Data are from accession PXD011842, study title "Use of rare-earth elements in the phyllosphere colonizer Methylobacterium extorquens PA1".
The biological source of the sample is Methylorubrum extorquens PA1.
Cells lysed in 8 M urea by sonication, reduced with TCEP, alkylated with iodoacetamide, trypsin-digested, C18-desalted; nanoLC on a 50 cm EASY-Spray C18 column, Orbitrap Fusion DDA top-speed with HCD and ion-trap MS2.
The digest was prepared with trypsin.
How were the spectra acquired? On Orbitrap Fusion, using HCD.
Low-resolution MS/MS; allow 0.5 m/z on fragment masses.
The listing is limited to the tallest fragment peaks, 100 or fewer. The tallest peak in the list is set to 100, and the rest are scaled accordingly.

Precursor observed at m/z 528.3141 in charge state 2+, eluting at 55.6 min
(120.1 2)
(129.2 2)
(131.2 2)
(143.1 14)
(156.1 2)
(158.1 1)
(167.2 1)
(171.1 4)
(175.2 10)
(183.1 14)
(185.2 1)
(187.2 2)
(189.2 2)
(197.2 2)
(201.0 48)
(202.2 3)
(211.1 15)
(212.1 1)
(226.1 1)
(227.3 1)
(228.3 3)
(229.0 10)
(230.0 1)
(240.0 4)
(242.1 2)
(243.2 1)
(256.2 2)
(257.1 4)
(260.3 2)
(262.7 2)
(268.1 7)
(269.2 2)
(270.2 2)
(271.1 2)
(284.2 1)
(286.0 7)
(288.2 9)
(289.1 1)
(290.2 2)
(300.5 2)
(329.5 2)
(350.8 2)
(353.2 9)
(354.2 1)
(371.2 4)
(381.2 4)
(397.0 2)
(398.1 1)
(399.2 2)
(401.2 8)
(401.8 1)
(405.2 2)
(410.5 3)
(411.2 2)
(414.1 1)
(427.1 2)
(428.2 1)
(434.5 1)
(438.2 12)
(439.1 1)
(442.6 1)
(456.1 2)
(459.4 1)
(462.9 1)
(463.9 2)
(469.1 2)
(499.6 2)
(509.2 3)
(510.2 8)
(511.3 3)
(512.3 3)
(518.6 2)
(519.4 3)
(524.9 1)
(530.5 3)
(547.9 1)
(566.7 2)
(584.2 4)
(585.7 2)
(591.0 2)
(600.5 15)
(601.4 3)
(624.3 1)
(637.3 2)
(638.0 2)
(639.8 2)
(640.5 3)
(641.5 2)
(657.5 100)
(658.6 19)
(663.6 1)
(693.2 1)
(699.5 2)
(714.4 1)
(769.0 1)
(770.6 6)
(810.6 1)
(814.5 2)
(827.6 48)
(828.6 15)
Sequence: EVGLGAQILR
Estimated confidence: 0.99
Elemental formula: C46H82N14O14
Precursor error: +0.1 ppm
Share of listed intensity explained: 63%
Cleavages seen: 8 of 9
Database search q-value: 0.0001
Order not shown by the fragments: A6-Q7
Explained peaks: 657.5 [y6] | 827.6 [y8] | 201.0 [a2] | 658.6 [y6 isotope] | 828.6 [y8 isotope] | 600.5 [y5] | 211.1 [b2-H2O] | 438.2 [b5-H2O] | 229.0 [b2] | 175.2 [y1] | 288.2 [y2] | 401.2 [y3] | 268.1 [b3-H2O] | 770.6 [y7] | 601.4 [y5 isotope] | 640.5 [y6-NH3] | 519.4 [precursor-H2O²⁺] | 463.9 [y9²⁺] | 399.2 [b4] | 439.1 [b5-H2O isotope]